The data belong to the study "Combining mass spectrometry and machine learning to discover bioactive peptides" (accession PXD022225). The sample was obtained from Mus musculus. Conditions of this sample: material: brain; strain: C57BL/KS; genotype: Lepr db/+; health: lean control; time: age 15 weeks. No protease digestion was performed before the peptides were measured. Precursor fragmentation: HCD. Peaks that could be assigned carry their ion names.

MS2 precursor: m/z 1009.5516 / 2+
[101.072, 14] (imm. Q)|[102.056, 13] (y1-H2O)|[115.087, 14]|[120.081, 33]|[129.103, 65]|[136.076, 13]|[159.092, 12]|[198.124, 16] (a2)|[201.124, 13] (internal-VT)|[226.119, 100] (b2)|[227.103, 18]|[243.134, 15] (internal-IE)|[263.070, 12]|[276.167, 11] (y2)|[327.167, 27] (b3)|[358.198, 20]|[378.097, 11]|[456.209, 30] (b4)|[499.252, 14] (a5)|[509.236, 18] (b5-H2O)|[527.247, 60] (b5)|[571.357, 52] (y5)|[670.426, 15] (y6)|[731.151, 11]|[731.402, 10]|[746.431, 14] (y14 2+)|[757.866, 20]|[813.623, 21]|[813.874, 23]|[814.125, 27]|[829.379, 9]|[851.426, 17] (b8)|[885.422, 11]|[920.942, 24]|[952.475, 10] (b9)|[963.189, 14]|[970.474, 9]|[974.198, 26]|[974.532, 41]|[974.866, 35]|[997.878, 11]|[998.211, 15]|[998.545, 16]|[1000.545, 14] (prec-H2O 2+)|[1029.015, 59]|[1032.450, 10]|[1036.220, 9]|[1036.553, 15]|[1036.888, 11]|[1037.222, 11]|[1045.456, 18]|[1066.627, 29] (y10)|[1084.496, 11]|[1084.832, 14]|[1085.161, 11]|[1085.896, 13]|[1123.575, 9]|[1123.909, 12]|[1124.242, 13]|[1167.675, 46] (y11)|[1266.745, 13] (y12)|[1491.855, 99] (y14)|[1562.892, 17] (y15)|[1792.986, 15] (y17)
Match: PQTEAPQVTGPIEVPVVRT
Est. probability: 99%
Not ruled out: none found
Modifications: none; Calculated monoisotopic mass: 2017.0844 Da; Explained intensity: 47%; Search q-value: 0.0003; Source protein: Cysteine-rich protein 2 (Crip2, Q9DCT8); Neutral mass: 2017.089 Da; Stretches of unproven order: P1-Q2, P6-Q7, G10-E13, P15-V17, R18-T19